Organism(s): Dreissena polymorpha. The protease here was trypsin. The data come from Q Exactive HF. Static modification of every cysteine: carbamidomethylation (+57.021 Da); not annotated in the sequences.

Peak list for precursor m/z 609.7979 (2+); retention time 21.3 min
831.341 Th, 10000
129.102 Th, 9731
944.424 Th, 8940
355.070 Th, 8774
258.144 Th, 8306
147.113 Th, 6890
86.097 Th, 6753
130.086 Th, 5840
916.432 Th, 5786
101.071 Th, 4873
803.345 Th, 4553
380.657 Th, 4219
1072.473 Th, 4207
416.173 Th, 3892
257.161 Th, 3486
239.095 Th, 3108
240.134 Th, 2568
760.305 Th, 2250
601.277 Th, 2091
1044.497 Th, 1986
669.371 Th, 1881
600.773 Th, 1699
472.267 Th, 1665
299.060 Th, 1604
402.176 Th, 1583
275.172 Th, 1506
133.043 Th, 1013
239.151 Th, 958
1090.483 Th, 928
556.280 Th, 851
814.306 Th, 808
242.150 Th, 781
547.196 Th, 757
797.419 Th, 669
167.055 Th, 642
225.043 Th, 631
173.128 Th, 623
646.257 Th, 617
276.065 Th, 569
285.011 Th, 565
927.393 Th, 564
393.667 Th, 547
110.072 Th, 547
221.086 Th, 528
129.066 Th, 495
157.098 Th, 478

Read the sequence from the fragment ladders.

From precursor m/z 609.7979 and charge 2+, the neutral mass comes to 1217.581 Da.

In the b series, reading runs from the N-terminus and begins at a proton (1.007):
b2 276.065: +275.058 = a gap (could be C(+57.02) + D, in either order)
b4 547.196: +271.131 = a gap (could be D + R, in either order)
b5 646.257: +99.061 = V
b6 760.305: +114.048 = N
b7 831.341: +71.036 = A
b8 944.424: +113.083 = L/I
b9 1072.473: +128.049 = Q
Gap from the last b ion to MH+ - H2O: 128.10 = K

What the steps support is <275.058><271.131>VNALQK; they leave the rest open. L = Leu or Ile.

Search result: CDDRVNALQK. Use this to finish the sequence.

C(+57.02)D weighs 275.058, for the gap of 275.058.
DR weighs 271.128, for the gap of 271.131.
Total: 1217.582 Da calculated, 1217.581 Da from the precursor.

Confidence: very high, 99%
Fragment ions: 86.10: imm(L/I), 101.07: imm(Q), 129.10: y1-18, 130.09: y1-17, 133.04: a1, 147.11: y1, 242.15: internal LQ, 257.16: y2-18, 258.14: y2-17, 275.17: y2, 276.07: b2, 380.66: b6^2, 416.17: b7^2, 472.27: y8^2, 547.20: b4, 601.28: precursor-17^2, 646.26: b5, 760.31: b6, 803.35: a7, 814.31: b7-17, 831.34: b7, 916.43: a8, 927.39: b8-17, 944.42: b8, 1072.47: b9